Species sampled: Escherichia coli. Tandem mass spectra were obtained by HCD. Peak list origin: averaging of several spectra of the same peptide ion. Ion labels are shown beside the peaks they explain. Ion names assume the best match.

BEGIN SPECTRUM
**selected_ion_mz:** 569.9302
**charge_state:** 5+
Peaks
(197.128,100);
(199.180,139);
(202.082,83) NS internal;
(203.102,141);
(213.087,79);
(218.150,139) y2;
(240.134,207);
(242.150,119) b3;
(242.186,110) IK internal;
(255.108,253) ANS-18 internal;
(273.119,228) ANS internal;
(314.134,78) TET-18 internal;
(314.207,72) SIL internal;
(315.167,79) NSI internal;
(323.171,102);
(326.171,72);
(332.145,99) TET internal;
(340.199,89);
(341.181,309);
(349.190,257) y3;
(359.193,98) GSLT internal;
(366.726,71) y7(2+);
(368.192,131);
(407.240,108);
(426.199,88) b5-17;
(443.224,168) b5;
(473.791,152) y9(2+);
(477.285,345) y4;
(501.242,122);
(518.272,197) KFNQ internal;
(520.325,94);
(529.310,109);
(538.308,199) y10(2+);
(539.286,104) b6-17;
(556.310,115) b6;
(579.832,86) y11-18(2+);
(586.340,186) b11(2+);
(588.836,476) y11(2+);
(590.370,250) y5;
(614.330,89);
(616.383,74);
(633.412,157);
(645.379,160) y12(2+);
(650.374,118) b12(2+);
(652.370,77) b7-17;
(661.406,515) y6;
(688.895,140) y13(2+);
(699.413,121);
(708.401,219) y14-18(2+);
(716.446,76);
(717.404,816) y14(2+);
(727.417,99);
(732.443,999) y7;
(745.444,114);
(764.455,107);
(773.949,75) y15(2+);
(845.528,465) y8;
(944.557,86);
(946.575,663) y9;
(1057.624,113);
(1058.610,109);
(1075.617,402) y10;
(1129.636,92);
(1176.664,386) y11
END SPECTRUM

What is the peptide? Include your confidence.
1. GIANSILIKFNQIGSLTETLAAIKMAK 0.99

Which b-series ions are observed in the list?
b3, b5, b6, b11 and b12.